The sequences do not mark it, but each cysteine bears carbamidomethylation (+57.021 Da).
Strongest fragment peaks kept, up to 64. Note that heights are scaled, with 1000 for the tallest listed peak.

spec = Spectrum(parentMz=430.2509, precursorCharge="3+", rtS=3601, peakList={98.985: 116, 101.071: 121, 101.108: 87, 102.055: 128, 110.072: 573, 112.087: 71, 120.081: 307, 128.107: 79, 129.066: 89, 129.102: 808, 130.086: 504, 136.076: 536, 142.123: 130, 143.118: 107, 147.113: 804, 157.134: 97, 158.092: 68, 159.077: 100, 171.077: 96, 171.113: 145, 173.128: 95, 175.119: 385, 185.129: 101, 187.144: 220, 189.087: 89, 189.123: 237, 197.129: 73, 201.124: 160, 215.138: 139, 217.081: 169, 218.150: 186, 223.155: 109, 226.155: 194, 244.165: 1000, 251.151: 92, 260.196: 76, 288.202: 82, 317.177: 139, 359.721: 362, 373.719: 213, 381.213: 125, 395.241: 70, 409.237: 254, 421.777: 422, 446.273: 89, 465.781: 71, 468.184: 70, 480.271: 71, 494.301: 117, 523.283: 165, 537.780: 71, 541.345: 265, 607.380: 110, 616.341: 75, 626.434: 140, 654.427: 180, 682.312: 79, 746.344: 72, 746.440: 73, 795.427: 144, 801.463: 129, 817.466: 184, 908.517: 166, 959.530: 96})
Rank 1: HLREPIALDPK
Certainty: 0.99
Calculated mass: 1287.7299 Da
Bonds covered: 7 of 10
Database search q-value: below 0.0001
Species: Mus musculus
Measured neutral mass: 1287.731 Da
Residues whose order the peaks leave open: H1-L2, R3-P5
Fragment assignments: 101.108 K immonium, 102.055 E immonium, 110.072 H immonium, 112.087 R-NH3 immonium, 129.102 y1-H2O, 130.086 y1-NH3, 147.113 y1, 223.155 a2, 226.155 y2-H2O, 244.165 y2, 251.151 b2, 317.177 b5++, 373.719 b6++, 409.237 b7++, 465.781 b8++, 817.466 b7

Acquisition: The sample comes from Mus musculus. The sample: material: whole brain lysate immunoprecipitate; treatment: anti-Gαo IP, GTPγS; dose: 100 µM nucleotide; extract: gel plug in-gel tryptic digest. Digestion protease: trypsin. The measurements used Q Exactive Plus as the mass spectrometer and HCD for fragmentation.